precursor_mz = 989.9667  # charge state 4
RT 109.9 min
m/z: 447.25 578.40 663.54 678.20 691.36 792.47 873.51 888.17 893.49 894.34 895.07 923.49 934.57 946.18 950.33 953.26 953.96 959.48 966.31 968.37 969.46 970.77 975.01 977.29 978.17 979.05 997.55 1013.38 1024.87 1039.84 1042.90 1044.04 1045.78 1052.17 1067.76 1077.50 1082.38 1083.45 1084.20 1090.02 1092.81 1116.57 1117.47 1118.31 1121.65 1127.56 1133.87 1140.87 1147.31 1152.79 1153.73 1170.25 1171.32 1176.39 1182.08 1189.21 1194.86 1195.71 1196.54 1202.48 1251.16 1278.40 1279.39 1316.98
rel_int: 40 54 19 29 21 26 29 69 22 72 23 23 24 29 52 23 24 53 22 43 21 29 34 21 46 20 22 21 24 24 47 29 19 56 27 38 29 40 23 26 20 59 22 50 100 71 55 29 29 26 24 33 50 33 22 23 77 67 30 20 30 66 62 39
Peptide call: C[Nethylmaleimide]WSSDTYNPVPGVMHGVPSSNNYQGGFGTTLMAK[TMT6plex] - 0.90
Error: +5.2 ppm; Explained intensity: 24%; Backbone bonds with an ion: 10 of 33; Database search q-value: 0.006; Observed mass: 3955.838 Da; Order not fixed by the main ion series: C1-S3, S4-Y7, P9-V10, P11-N21, N22-G28, A33-K34
Fragment assignments:
  447.25 y2
  578.40 y3
  691.36 y4
  792.47 y5
  893.49 y6
  959.48 y26+++
  1152.79 y31+++
  968.37 b7
  1082.38 b8
  1278.40 b10
  1171.32 b21++
  950.33 y7 or b7-H2O
  969.46 b7 13C
  1279.39 b10 13C

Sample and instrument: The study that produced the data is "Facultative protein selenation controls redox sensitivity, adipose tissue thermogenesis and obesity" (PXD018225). Sample source (organism): Mus musculus. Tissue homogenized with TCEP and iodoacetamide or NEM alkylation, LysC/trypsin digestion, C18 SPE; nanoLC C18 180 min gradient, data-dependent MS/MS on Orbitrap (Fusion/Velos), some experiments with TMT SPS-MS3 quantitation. The proteins underwent trypsin digestion. Instrument: LTQ Orbitrap Velos; fragmentation: CID. Expect fragment mass errors of up to 0.5 m/z.